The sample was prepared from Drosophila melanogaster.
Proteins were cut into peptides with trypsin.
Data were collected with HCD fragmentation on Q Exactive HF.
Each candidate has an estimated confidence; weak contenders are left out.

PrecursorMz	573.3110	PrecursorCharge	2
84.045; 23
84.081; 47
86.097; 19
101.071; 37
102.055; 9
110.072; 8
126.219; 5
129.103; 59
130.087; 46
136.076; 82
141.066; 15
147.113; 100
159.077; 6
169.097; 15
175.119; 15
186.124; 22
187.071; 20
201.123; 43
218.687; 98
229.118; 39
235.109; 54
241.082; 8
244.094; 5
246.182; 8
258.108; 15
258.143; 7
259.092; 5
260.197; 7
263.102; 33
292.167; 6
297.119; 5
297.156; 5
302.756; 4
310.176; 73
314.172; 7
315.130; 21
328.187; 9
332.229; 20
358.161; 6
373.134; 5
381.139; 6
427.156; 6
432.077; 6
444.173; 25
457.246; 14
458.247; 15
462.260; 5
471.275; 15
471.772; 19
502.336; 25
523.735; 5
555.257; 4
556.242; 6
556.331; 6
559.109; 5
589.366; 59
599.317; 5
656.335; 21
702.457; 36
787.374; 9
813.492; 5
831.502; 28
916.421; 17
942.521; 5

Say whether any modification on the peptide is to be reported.
Yes, the peptide carries carbamidomethylation on K9.

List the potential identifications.
1) ADQEISGLK[+57.0215]K - 90%

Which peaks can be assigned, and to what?
y(1) at 147.113, y(2) at 332.229, y(4) at 502.336, y(5) at 589.366, y(6) at 702.457, y(7) at 831.502, b(2) at 187.071, b(3) at 315.130, b(4) at 444.173, y(1)-H2O at 129.103, y(1)-NH3 at 130.087, y(7)-H2O at 813.492, y(8)-NH3 at 942.521, y(8)-H2O++ at 471.275, y(8)-NH3++ at 471.772, b(3)-H2O at 297.119, a(2) at 159.077, int ISG at 258.143, int DQE at 373.134, imm E-H2O at 84.045, imm K-NH3 at 84.081, imm L/I at 86.097, imm Q at 101.071, imm E at 102.055